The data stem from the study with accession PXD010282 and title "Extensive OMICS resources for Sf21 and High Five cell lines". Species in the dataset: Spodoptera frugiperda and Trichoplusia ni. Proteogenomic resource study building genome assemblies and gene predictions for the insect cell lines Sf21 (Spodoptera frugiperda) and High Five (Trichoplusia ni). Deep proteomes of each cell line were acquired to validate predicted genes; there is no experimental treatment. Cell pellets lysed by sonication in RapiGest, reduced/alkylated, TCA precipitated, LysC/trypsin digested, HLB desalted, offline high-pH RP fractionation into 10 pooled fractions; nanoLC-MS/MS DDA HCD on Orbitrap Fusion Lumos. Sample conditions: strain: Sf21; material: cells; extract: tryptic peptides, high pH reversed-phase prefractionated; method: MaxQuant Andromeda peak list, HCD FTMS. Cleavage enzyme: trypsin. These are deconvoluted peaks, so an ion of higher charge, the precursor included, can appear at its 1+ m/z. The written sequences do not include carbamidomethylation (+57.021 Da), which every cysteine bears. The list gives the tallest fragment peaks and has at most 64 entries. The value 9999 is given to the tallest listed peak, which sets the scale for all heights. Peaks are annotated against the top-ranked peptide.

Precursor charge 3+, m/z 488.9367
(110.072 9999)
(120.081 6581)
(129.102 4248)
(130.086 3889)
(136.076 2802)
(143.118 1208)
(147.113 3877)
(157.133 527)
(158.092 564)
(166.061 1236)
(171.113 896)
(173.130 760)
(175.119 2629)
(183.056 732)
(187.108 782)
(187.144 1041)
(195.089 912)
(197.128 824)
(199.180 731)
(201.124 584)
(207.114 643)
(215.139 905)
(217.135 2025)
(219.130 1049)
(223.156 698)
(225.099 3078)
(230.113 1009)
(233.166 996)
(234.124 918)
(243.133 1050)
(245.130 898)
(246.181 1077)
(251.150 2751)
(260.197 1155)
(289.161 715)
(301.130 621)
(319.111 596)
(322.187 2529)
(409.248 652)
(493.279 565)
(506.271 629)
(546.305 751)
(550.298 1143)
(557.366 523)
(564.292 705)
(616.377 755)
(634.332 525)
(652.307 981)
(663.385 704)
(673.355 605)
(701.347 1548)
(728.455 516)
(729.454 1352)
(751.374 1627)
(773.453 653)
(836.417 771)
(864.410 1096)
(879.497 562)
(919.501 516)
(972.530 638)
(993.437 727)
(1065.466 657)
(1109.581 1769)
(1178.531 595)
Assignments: y1 147.113; y2 246.181; y3 409.248; y4 546.305; y8 972.530; y9 1109.581; b2 243.133; b4 493.279; b5 550.298; b6 663.385; b8 919.501; y1-H2O 129.102; y1-NH3 130.086; a2 215.139; Imm-H 110.072; Imm-Y 136.076
Rank 1: [+27.9949]-LTLHGLQQHYVK, 80%; else LT[+27.9949]LHGLQQHYVK, 5%
Protein: RNA helicase (LOC118274820, A0A2H1VKS8) | Protein's organism: Spodoptera frugiperda | Neutral mass: 1463.788 Da